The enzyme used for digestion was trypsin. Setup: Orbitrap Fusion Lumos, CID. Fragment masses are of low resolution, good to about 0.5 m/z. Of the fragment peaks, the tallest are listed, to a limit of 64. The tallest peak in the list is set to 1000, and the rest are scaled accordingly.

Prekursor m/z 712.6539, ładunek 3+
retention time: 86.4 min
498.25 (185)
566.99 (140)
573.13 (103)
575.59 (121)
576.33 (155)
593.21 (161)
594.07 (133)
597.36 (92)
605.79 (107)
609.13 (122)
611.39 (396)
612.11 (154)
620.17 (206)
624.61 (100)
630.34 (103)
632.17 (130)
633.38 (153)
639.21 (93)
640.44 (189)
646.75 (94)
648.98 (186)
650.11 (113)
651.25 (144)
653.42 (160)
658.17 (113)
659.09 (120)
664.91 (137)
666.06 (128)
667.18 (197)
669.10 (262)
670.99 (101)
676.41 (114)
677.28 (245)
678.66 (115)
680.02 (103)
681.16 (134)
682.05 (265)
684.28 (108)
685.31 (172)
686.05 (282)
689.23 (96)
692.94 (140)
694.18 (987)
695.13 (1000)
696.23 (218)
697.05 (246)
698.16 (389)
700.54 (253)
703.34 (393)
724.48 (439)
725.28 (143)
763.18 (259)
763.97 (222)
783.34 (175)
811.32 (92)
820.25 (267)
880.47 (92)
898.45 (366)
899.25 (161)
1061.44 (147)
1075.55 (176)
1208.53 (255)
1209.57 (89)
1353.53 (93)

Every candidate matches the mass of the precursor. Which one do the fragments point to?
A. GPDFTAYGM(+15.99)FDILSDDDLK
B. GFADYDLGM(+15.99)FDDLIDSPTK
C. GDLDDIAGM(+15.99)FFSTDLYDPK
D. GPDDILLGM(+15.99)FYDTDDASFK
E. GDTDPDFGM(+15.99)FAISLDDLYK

GPDDILLGM(+15.99)FYDTDDASFK, labeled D. Matches (b and y ions) = 1 for A, 3 for B, 2 for C, 14 for D and 4 for E.

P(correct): 0.99
What each peak is: [(783.34, "y7"), (898.45, "y8"), (1061.44, "y9"), (1208.53, "y10"), (498.25, "b5"), (611.39, "b6"), (724.48, "b7"), (1075.55, "b10"), (677.28, "b12^2"), (1209.57, "y10 13C")]